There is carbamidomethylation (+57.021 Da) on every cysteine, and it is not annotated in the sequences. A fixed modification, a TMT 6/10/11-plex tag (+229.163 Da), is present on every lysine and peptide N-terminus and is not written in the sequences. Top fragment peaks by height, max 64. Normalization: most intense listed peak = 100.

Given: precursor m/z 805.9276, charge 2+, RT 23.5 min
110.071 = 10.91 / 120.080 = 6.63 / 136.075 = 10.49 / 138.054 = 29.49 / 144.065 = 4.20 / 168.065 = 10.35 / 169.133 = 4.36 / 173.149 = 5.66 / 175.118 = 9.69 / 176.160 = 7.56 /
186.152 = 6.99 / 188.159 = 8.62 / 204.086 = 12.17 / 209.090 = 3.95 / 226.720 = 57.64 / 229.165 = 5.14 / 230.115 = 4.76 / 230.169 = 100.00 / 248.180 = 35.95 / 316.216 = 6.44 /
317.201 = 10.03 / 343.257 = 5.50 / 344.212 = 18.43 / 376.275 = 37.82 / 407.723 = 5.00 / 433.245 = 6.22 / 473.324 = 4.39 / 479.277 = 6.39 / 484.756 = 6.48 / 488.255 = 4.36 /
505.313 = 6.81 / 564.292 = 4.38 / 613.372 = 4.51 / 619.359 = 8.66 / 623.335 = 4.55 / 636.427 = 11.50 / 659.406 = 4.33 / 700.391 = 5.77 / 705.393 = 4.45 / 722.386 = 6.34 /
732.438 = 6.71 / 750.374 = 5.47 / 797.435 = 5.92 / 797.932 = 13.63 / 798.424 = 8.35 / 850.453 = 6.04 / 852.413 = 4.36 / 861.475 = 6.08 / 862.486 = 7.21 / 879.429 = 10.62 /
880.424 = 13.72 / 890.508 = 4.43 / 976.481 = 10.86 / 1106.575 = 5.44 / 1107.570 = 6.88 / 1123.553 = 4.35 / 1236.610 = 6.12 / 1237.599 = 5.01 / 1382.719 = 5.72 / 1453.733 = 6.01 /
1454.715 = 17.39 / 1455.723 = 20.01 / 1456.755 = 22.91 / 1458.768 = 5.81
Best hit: NYGWEINEK - 0.99
Molecular formula: C68[13C]8H113N15[15N]2O21 | Calculated monoisotopic mass: 1609.8506 Da | Precursor error: -6.2 ppm | Matched intensity: 35% | Backbone bonds with an ion: 7 of 8 | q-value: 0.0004 | Order not shown by the fragments: Y2-G3
Ion assignments: {"immonium Y": 136.075, "tag ion": 230.169, "a1": 316.216, "b1": 344.212, "y1": 376.275, "a2": 479.277, "y2": 505.313, "b3": 564.292, "y3": 619.359, "a4": 722.386, "y4": 732.438, "b4": 750.374, "p-NH3^2": 797.435, "y5": 861.475, "b5": 879.429, "b7": 1106.575, "b7+i": 1107.570}

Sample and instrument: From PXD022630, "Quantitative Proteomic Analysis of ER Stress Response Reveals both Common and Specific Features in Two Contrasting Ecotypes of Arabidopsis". Species sampled: Arabidopsis thaliana. For digestion, trypsin was used. Precursors were fragmented using HCD; instrument: Q Exactive.